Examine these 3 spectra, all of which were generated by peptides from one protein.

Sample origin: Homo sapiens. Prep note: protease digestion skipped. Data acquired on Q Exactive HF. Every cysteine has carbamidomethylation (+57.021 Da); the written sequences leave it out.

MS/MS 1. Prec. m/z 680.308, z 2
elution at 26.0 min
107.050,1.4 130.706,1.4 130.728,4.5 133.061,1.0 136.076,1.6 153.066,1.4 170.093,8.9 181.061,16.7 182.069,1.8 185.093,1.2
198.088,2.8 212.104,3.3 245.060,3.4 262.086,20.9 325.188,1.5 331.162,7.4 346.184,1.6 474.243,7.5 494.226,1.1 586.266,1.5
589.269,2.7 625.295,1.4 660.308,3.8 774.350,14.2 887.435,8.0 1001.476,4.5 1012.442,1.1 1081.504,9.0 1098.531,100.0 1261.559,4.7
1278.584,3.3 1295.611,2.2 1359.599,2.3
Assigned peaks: 198.088: b2-CH4SO, 212.104: int PN, 245.060: b2-NH3, 262.086: b2, 325.188: int PNL, 346.184: y3, 474.243: y4, 586.266: b5, 589.269: y5, 625.295: int PNLNAD, 660.308: y6, 774.350: y7, 887.435: y8, 1001.476: y9, 1081.504: y10-NH3, 1098.531: y10
Potential peptides:
1. NM(+15.99)PNLNADQRNG 99%

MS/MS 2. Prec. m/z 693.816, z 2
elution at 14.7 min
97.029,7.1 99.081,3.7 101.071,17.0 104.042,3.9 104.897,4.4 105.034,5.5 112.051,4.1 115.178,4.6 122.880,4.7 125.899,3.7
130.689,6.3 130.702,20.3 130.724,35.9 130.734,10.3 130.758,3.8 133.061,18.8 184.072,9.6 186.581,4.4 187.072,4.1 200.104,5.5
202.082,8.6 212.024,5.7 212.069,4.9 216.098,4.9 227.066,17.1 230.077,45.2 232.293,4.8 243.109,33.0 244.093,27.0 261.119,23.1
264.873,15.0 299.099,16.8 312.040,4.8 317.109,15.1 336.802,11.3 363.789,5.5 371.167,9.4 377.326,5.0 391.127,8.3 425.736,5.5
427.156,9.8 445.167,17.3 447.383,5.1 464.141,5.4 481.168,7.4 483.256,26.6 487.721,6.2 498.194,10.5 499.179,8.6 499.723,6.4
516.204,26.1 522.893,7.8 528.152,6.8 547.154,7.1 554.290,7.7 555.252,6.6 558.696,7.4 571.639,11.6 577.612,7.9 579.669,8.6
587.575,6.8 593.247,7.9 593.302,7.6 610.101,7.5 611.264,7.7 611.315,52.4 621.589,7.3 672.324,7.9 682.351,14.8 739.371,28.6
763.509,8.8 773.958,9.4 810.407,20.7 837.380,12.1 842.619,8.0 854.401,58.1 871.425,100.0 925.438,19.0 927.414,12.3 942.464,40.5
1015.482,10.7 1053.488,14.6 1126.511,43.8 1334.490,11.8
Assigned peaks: 101.071: immonium Q, 133.061: y1, 187.072: int AD, 200.104: int QA, 202.082: a2, 212.069: b2-H2O, 216.098: int SQ, 230.077: b2, 243.109: y2-H2O, 244.093: y2-NH3, 261.119: y2, 299.099: b3-H2O, 317.109: b3, 371.167: y3-H2O, 427.156: b4-H2O, 445.167: b4, 483.256: int PKADA, 498.194: b5-H2O, 499.179: b5-NH3, 516.204: b5, 555.252: b11-NH3++, 611.315: int PKADAQ, 854.401: y8-NH3, 871.425: y8, 925.438: y9-NH3, 927.414: b9, 942.464: y9, 1053.488: y10-NH3, 1126.511: b11
Potential peptides:
1. NDSQAPKADAQQN 99%

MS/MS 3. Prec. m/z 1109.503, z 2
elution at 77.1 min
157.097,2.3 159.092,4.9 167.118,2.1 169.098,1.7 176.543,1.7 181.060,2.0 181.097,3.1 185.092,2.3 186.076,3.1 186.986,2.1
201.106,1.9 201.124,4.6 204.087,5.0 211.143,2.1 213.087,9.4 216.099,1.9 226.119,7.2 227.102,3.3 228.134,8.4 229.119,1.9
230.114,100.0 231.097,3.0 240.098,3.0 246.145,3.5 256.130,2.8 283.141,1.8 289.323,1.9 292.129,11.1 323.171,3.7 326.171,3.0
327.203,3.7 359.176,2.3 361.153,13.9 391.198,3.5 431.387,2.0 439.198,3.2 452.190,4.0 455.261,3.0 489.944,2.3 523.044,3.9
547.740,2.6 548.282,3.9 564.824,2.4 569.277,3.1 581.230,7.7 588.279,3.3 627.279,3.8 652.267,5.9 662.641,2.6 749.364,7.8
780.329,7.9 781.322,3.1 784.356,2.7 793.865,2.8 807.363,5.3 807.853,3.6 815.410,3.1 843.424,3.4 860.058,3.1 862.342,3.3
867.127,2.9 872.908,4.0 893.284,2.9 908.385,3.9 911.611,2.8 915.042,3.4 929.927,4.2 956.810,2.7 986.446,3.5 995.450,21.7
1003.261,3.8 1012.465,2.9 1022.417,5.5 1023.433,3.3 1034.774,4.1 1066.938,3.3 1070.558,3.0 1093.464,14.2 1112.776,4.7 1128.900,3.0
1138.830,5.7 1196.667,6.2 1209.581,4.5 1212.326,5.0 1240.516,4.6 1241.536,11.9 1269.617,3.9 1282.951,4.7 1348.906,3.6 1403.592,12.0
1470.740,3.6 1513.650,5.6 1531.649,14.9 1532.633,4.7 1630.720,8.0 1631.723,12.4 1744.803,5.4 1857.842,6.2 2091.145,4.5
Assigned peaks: 213.087: y2-NH3, 228.134: int QV, 230.114: y2, 292.129: int YQ, 327.203: int VLN, 359.176: int LNM, 361.153: y3, 391.198: int YQV, 439.198: int FYQ, 452.190: b4, 455.261: int QVLN, 581.230: b5, 588.279: y5, 652.267: b6, 780.329: b7, 815.410: y7, 908.385: b8, 986.446: b17-NH3++, 1022.417: b9, 1093.464: b10, 1240.516: b11, 1403.592: b12, 1513.650: b13-H2O, 1531.649: b13, 1630.720: b14, 1631.723: b14 M+1, 1857.842: b16
Potential peptides:
1. AQHDEAQQNAFYQVLNMPN 99%

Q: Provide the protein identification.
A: Immunoglobulin G-binding protein A (spa, P38507, Staphylococcus aureus).

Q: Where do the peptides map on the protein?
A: AQHDEAQQNAFYQVLNMPN (37-55), NMPNLNADQRNG (52-63), NDSQAPKADAQQN (86-98).

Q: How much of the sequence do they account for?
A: Coverage: 40 of 508 residues, 8%.